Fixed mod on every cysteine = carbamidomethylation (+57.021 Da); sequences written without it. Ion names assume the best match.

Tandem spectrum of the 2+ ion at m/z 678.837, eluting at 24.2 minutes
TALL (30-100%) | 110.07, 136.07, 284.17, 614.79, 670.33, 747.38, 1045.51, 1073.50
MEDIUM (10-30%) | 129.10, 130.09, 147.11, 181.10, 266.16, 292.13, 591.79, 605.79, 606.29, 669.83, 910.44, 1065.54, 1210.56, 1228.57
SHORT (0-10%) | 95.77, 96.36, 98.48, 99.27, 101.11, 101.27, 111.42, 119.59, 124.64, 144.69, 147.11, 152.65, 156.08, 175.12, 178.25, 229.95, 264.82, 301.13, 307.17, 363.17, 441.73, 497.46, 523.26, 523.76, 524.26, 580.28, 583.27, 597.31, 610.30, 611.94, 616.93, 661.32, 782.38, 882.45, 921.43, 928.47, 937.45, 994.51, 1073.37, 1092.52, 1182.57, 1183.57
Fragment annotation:
101.11	imm. K
110.07	imm. H
129.10	y1-H2O
130.09	y1-NH3
136.07	imm. Y
147.11	y1
266.16	y2-H2O
284.17	y2
292.13	b2
301.13	int. YH
363.17	b3
597.31	y9^2
605.79	b9^2
606.29	b9^2 13C
610.30	y4
669.83	prec-H2O^2
670.33	prec-H2O^2 13C
747.38	b6
882.45	a7
910.44	b7
994.51	y7
1045.51	a8
1065.54	y8
1073.50	b8
1182.57	a9
1183.57	a9 13C
1210.56	b9
Candidate: YQALRDYYHK (firm, 99%)
Modifications: none
Formula: C63H89N17O17
Theoretical neutral mass: 1355.6622 Da

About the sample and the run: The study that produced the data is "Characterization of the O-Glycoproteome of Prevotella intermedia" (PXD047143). Biological source: Prevotella intermedia ATCC 25611 = DSM 20706. Recorded for this sample: strain: ATCC 25611. The digest was prepared with trypsin. MS/MS acquired on Orbitrap Fusion Lumos.